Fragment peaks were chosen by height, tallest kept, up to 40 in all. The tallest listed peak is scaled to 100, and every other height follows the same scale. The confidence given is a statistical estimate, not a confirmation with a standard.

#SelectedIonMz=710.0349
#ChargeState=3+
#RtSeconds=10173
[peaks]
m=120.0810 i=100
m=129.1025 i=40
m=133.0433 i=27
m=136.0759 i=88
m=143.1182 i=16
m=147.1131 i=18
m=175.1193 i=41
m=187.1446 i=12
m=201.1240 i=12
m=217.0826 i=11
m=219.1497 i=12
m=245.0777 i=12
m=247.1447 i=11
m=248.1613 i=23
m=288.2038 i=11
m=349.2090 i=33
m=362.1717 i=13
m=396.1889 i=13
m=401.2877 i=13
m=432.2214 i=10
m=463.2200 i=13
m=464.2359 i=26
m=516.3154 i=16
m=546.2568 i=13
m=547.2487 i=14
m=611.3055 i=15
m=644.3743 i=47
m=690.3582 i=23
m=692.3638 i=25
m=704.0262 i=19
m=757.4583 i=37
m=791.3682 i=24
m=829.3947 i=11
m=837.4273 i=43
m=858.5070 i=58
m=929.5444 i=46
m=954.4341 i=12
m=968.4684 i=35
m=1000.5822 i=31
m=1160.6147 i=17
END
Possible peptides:
1) LRQEYFMC[+57.0215]AATLQDIIR: 99%
PTMs: carbamidomethylation on C8; Cleavages seen: 12 of 16; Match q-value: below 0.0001; Protein match: Alpha-1,4 glucan phosphorylase (100144545, B2CMB5); Protein positions: 293-309; Residues the ladder does not order: L1-Y5
Ion assignments: immonium F = 120.0810; immonium C(cam) = 133.0433; immonium Y = 136.0759; y1 = 175.1193; y2 = 288.2038; y3 = 401.2877; y4 = 516.3154; y5 = 644.3743; b5 = 690.3582; precursor-H2O+++ = 704.0262; y6 = 757.4583; b6 = 837.4273; y7 = 858.5070; y8 = 929.5444; b7 = 968.4684; y9 = 1000.5822; y10 = 1160.6147

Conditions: The sample was obtained from Bombyx mori. Proteins were subjected to digestion with trypsin. The mass spectrometer used was Q Exactive HF, with HCD as the fragmentation method.